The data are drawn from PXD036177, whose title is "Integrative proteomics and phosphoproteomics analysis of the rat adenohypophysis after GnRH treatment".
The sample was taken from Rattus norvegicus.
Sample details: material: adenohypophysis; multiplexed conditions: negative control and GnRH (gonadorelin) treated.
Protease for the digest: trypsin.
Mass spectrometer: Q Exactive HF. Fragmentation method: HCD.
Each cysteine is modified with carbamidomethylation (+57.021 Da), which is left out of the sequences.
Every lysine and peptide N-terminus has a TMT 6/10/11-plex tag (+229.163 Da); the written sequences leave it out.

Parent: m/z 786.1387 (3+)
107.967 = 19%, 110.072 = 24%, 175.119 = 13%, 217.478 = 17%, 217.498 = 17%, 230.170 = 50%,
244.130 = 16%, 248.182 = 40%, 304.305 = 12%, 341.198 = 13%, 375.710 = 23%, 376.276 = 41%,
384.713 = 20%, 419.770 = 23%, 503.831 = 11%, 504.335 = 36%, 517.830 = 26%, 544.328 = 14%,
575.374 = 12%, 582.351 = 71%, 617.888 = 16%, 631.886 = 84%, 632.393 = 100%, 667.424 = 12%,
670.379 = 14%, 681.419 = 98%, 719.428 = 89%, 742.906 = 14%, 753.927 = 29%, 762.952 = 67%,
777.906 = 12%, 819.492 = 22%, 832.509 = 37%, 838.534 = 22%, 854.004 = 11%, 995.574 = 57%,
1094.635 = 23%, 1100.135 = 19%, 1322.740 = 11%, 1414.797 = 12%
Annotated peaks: y1 +K = 376.276 | y2 +Q = 504.335 | y3 +A = 575.374 | y4 +G = 632.393 | y5 +S = 719.428 | y6 +L = 832.509 | y7 +Y = 995.574 | y8 +V = 1094.635 | b3 +NKH = 838.534 | b3^2 = 419.770 | b5^2 +PV = 517.830 | b6^2 +E = 582.351 | b7^2 +V = 631.886 | b8^2 +V = 681.419 | b9^2 +Y = 762.952 | b10^2 +L = 819.492 | b11-H2O^2 = 854.004 | imm(H) = 110.072 | tag ion = 230.170
Interpretation: NKHPVEVVYLSGAQK
Confidence: confident, 99%
Modifications: only the fixed ones; Monoisotopic mass: 2355.3883 Da; Share of listed intensity explained: 72%; From protein: Putative pre-mRNA-splicing factor ATP-dependent RNA helicase DHX32 (Dhx32, A6HX39); Organism: Rattus norvegicus; Observed mass: 2355.394 Da; Residues the ladder does not order: N1-H3, P4-V5